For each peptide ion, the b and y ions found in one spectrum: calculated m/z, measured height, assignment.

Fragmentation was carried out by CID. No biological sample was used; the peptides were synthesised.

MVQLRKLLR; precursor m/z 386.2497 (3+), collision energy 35
144.605 [1] y2++
175.119 [12] y1
201.147 [3] y3++
231.116 [69] b2
265.195 [3] y4++
288.203 [17] y2
314.684 [12] b5++
343.245 [38] y5++
359.175 [22] b3
378.731 [24] b6++
399.787 [133] y6++
401.287 [47] y3
435.273 [8] b7++
463.817 [6] y7++
472.259 [3] b4
491.815 [4] b8++
513.351 [999] y8++
529.382 [19] y4
628.360 [3] b5
685.483 [1] y5
756.455 [1] b6
798.567 [1] y6
869.539 [1] b7

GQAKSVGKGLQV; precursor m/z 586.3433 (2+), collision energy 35
186.087 [216] b2
246.145 [124] y2
257.124 [267] b3
286.164 [17] b6++
301.187 [8] y6++
359.229 [47] y3
385.219 [93] b4
394.237 [13] y8++
407.233 [11] b9++
416.250 [59] y4
458.285 [200] y9++
463.775 [44] b10++
472.251 [242] b5
493.803 [448] y10++
527.804 [541] b11++
544.345 [117] y5
557.833 [166] y11++
571.320 [355] b6
601.367 [506] y6
628.341 [102] b7
700.435 [275] y7
756.436 [309] b8
787.467 [999] y8
813.458 [52] b9
915.562 [179] y9
926.542 [447] b10
986.599 [220] y10
1054.600 [4] b11

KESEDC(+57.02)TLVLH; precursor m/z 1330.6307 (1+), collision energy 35
368.229 [1] y3
474.219 [13] b4
481.313 [4] y4
582.361 [6] y5
589.246 [37] b5
742.392 [83] y6
749.277 [22] b6
850.325 [31] b7
857.419 [31] y7
963.409 [167] b8
986.461 [7] y8
1062.477 [564] b9
1073.493 [79] y9
1175.561 [999] b10
1202.536 [45] y10